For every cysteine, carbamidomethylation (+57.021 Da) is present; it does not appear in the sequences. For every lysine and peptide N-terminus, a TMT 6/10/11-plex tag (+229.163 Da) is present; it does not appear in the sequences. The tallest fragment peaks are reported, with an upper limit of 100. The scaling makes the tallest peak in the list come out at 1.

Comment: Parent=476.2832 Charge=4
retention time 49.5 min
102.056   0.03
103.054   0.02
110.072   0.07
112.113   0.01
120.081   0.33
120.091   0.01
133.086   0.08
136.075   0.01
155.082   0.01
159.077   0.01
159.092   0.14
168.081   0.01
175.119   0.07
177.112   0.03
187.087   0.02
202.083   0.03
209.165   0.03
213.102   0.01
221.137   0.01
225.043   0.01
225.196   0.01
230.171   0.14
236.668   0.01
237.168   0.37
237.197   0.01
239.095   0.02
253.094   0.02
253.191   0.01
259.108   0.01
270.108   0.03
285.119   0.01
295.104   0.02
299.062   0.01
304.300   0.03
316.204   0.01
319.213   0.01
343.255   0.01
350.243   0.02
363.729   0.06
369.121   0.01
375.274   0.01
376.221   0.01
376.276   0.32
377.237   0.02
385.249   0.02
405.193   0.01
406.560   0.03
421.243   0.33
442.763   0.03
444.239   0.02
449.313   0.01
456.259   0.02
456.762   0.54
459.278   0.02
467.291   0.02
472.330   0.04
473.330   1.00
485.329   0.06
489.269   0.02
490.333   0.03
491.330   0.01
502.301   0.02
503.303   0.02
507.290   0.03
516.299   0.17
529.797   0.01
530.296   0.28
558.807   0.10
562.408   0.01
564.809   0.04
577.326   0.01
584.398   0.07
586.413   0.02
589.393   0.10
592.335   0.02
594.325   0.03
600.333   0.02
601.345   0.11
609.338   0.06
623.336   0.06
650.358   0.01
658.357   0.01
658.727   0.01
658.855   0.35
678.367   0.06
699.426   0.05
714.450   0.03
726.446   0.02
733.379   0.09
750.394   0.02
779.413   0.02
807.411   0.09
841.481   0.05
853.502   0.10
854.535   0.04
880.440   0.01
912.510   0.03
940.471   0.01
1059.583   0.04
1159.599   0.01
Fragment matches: 376.276 is y1, 473.330 is y2, 237.168 is y2(2+), 586.413 is y3, 377.237 is b1, 589.393 is b3, 726.446 is b4, 363.729 is b4(2+), 841.481 is b5, 421.243 is b5(2+), 912.510 is b6, 456.762 is b6(2+), 1059.583 is b7, 530.296 is b7(2+), 623.336 is b8(2+), 658.855 is b9(2+), 253.094 is HD internal, 405.193 is AFW internal, 110.072 is imm H, 120.081 is imm F, 159.092 is imm W, 230.171 is cleaved tag
Potential peptides:
1) FLVHDAFWALPK | 99%
Mods: only the fixed ones; Formula: C89[13C]8H142N18[15N]2O19; Calculated mass: 1901.0969 Da; Error: +3.6 ppm; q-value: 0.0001

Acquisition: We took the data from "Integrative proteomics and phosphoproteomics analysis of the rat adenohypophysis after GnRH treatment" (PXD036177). The sample was obtained from Rattus norvegicus. Conditions of this sample: material: adenohypophysis; multiplexed conditions: negative control and GnRH (gonadorelin) treated. Protease for the digest: trypsin. Acquisition details: instrument Q Exactive HF, fragmentation HCD.